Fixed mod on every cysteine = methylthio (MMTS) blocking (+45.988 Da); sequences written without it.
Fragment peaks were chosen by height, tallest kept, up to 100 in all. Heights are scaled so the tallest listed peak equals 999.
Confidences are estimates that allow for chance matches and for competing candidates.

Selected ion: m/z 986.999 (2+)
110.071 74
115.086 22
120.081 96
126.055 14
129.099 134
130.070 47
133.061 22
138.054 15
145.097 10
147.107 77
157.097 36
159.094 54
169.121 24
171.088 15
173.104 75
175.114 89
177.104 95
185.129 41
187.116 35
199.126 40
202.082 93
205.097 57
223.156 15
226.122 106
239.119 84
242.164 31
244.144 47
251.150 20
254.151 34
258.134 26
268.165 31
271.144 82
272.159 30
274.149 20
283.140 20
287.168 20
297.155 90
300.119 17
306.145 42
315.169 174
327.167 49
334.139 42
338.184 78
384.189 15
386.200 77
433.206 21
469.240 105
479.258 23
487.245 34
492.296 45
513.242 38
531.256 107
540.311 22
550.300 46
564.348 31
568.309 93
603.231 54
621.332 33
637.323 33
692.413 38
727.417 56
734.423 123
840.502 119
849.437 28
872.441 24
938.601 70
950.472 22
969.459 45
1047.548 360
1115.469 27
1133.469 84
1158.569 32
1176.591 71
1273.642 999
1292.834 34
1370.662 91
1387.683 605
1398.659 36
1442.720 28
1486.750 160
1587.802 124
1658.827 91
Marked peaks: 492.296 (y4) | 621.332 (y5) | 734.423 (y6) | 849.437 (y7) | 1047.548 (y9) | 1176.591 (y10) | 1273.642 (y11) | 637.323 (y11^2) | 1387.683 (y12) | 1486.750 (y13) | 1587.802 (y14) | 1658.827 (y15) | 202.082 (b2) | 315.169 (b3) | 386.200 (b4) | 487.245 (b5) | 1158.569 (y10-H2O) | 1370.662 (y12-NH3) | 297.155 (b3-H2O) | 469.240 (b5-H2O) | 568.309 (b6-H2O) | 287.168 (a3) | 185.129 (internal IA) | 254.151 (internal SIA-H2O) | 272.159 (internal SIA) | 120.081 (immonium F)
Proposed peptides:
1. NSIATVNPEPTDIEAFVR | 0.99
Mods: none
Calculated mass: 1971.9902 Da
Share of listed intensity explained: 59%
Backbone bonds with an ion: 12 of 17
Residues whose order the peaks leave open: N1-S2, P10-T11, A15-R18

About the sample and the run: Sample source (organism): Acipenser baerii. Proteomic characterisation of seminal plasma from mature male Siberian sturgeon after hormone-induced spermiation, combining gel-free LC-MS/MS with 2DE and blue native/SDS-PAGE. There are no experimental groups; six males were sampled and each sample was acquired over several MS1 scan ranges. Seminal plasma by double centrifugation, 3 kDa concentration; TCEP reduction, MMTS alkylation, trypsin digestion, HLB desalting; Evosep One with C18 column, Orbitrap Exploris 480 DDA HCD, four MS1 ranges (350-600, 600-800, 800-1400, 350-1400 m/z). Experimental condition: material: seminal plasma; treatment: LH-RH injection. The proteins had been digested by trypsin. Instrument of acquisition: Orbitrap Exploris 480.